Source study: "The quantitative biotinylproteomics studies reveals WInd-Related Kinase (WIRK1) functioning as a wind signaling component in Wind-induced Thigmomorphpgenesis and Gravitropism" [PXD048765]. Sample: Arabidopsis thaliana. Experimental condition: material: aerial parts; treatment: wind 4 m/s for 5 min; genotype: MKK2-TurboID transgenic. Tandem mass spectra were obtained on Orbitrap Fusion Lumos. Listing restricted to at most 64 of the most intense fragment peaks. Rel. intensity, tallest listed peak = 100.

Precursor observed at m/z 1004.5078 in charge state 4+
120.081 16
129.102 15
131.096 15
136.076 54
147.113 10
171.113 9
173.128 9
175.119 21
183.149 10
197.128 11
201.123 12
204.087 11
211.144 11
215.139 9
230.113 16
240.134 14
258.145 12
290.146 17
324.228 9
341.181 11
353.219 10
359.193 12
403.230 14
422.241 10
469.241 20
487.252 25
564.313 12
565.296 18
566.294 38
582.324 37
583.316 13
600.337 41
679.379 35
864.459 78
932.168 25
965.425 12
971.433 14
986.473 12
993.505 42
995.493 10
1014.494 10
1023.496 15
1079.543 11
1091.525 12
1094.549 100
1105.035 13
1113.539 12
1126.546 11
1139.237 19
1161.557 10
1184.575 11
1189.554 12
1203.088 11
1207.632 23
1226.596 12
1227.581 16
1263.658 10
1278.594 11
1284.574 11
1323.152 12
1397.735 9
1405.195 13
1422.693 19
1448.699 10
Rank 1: unknown
Neutral mass: 4014.002 Da